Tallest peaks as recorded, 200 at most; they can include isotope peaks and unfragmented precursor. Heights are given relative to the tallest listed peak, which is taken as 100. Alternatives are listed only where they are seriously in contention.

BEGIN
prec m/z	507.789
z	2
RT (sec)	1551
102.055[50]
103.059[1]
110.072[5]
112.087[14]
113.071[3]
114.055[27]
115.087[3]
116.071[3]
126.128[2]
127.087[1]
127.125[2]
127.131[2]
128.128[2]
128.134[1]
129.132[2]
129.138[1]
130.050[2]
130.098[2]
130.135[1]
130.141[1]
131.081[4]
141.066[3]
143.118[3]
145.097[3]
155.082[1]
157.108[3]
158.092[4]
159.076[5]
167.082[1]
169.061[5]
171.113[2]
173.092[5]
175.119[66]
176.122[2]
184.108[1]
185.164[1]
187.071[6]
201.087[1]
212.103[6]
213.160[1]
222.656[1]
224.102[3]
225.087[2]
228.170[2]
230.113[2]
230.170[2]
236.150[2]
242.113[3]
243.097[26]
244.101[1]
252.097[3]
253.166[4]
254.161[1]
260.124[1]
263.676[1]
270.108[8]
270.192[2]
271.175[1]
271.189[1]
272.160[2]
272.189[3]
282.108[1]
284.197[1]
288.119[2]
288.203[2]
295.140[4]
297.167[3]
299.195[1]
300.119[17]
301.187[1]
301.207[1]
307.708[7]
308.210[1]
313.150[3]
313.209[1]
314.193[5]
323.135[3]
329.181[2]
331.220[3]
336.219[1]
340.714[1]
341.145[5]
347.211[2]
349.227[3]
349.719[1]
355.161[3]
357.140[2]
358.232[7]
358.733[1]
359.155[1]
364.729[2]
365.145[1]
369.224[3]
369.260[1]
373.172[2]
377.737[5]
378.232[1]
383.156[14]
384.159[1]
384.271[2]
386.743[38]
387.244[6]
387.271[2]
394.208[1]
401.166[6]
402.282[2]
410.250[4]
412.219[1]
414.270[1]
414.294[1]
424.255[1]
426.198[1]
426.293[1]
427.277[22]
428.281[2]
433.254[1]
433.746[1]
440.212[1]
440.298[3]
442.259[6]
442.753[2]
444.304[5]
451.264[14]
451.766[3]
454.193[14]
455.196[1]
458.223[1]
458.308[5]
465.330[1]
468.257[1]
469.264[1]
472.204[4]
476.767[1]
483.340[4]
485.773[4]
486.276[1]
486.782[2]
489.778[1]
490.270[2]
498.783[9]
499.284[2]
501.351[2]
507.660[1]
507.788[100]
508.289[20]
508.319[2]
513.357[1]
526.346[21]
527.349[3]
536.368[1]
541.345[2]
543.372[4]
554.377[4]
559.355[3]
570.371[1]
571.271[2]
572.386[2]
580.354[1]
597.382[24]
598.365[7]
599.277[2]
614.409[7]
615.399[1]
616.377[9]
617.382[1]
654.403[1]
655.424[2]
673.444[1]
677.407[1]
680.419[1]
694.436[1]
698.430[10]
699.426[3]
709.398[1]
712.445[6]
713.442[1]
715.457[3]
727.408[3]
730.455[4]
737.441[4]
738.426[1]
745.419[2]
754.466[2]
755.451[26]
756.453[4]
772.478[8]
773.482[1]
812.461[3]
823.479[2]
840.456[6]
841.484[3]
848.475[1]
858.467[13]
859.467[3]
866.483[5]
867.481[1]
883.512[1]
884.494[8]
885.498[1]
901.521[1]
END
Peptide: [+42.0106]-EAGRTAVLR
Probability correct: 0.99
Modified residues: acetylation on the N-terminus
Intensity explained: 50%
Neutral mass: 1013.563 Da
Annotated peaks:
mz,ion
102.06,immonium E
103.06,immonium E iso1
112.09,immonium R-NH3
126.13,reporter
127.13,reporter
127.13,reporter
128.13,reporter
128.13,reporter
129.13,reporter
129.14,reporter
130.14,reporter
130.14,reporter
157.11,y1-H2O+
158.09,y1-NH3+
175.12,y1+
176.12,y1+ iso1
225.09,b2-H2O+
243.10,b2+
244.10,b2+ iso1
270.19,y2-H2O+
271.18,y2-NH3+
272.16,TAV internal
282.11,b3-H2O+
284.20,AVL internal
288.20,y2+
300.12,b3+
349.23,y6-H2O++
349.72,y6-NH3++
358.23,y6++
358.73,y6++ iso1
369.26,y3-H2O+
377.74,y7-H2O++
378.23,y7-NH3++
386.74,y7++
387.24,y7++ iso1
387.27,y3+
412.22,b8-NH3++
440.30,y4-H2O+
458.31,y4+
498.78,precursor-H2O++
499.28,precursor-H2O++ iso1
507.79,precursor++
508.29,precursor++ iso1
541.35,y5-H2O+
559.36,y5+
698.43,y6-NH3+
715.46,y6+
754.47,y7-H2O+
755.45,y7-NH3+
756.45,y7-NH3+ iso1
772.48,y7+
773.48,y7+ iso1
812.46,a8+
840.46,b8+

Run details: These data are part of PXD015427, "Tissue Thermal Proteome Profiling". The sample is from Rattus norvegicus. Enzyme used for proteolysis: trypsin. These are HCD spectra acquired on Q Exactive.